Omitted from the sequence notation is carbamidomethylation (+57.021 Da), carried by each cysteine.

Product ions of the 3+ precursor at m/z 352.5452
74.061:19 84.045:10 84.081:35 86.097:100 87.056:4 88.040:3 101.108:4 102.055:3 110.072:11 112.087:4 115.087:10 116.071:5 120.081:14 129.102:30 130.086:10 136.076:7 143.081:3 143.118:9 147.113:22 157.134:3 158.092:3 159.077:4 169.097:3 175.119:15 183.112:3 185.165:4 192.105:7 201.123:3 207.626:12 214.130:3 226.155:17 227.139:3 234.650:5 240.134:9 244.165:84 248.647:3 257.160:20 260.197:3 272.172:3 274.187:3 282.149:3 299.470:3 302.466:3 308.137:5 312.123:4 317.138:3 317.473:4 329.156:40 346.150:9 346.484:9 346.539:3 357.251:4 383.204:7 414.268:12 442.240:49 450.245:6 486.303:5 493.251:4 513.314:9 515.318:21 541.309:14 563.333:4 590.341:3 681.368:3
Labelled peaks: 147.113 y1 +K, 74.061 y1++, 244.165 y2 +P, 357.251 y3 +L, 414.268 y4 +G, 515.318 y5 +T, 214.130 b2 +GR, 329.156 b3 +D, 442.240 b4 +L, 541.309 b5 +V, 129.102 y1-H2O, 130.086 y1-NH3, 226.155 y2-H2O, 227.139 y2-NH3, 681.368 b7-H2O, 513.314 a5, 346.539 precursor-H2O+++, 159.077 TG internal, 183.112 VT-H2O internal, 201.123 VT internal, 84.081 immonium K-NH3, 86.097 immonium L/I, 88.040 immonium D, 101.108 immonium K, 112.087 immonium R-NH3
Peptide candidates: {"GRDLVTGLPK": "99%"}
Mods: none; Calculated monoisotopic mass: 1054.6135 Da; Error: +0.3 ppm; Cleavages seen: 8 of 9; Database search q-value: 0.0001

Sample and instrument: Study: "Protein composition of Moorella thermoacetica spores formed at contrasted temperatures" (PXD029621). Species sampled: Moorella thermoacetica ATCC 39073. Experimental condition: strain: ATCC 39073; material: spores; treatment: sporulation at 55 °C; medium: meat liver agar; extract: total spore protein extract. Protease for the digest: trypsin. Mass spectrometer: Exactive Plus. Fragmentation method: HCD.